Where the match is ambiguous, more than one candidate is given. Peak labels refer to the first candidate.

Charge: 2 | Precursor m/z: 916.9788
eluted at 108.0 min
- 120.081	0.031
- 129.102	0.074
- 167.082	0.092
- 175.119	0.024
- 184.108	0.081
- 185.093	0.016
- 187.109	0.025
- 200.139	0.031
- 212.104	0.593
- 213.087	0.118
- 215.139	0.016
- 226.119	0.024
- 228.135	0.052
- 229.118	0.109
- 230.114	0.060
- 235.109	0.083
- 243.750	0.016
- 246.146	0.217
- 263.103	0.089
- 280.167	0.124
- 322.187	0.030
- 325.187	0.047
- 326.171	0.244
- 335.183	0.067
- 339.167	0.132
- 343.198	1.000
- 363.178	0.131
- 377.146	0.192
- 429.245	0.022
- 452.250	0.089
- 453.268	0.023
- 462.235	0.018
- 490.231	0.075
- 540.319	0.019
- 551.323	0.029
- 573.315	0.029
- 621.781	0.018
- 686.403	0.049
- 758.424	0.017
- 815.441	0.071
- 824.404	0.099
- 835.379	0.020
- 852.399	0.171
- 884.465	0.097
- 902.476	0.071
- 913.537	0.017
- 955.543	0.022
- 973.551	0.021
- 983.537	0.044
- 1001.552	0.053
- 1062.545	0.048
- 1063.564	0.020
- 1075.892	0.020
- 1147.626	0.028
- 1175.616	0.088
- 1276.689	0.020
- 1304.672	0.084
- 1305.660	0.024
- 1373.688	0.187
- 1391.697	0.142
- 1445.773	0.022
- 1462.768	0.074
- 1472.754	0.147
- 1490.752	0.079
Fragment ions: 246.15: y2 +NL | 343.20: y3 +P | 263.10: b2 +DF | 377.15: b3 +N | 490.23: b4 +L | 852.40: b7 +PQH | 1062.55: b9 +PL | 1175.62: b10 +I | 1304.67: b11 +E | 1391.70: b12 +S | 1490.75: b13 +V | 228.14: y2-H2O | 229.12: y2-NH3 | 325.19: y3-H2O | 326.17: y3-NH3 | 835.38: b7-NH3 | 1373.69: b12-H2O | 1472.75: b13-H2O | 235.11: a2 | 462.24: a4 | 824.40: a7 | 1147.63: a10 | 1462.77: a13 | 184.11: int. PN-CO | 187.11: int. SV | 212.10: int. PN | 226.12: int. PQ | 363.18: int. PQH | 453.27: int. PLIE | 573.32: int. PQHPL | 686.40: int. PQHPLI | 120.08: imm(F)
Peptide: DFNLPQHPLIESVPNL - 0.99
Mods: none; Molecular formula: C84H129N21O25; Theoretical neutral mass: 1831.9468 Da; Error: -2.1 ppm; Intensity explained: 74%; From protein: Small ribosomal subunit protein eS10y (RPS10B, Q9FFS8); Protein positions: 26-41; Taxon: Arabidopsis thaliana; Termini: one end was not made by the enzyme; Order not fixed by the main ion series: D1-F2, P5-H7, P8-L9, N15-L16

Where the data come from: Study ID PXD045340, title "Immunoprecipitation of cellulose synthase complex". The sample was prepared from Arabidopsis thaliana. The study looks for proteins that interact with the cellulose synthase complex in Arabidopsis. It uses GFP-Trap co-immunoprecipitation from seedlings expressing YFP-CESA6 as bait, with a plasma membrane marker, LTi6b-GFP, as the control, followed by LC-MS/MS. Sample conditions: material: seedlings; genotype: expressing LTi6b-GFP; treatment: control bait LTi6b-GFP; time: 10 days old; extract: GFP-Trap immunoprecipitation, on-bead trypsin digest. The digest was prepared with trypsin. Instrument = Q Exactive; fragmentation = HCD.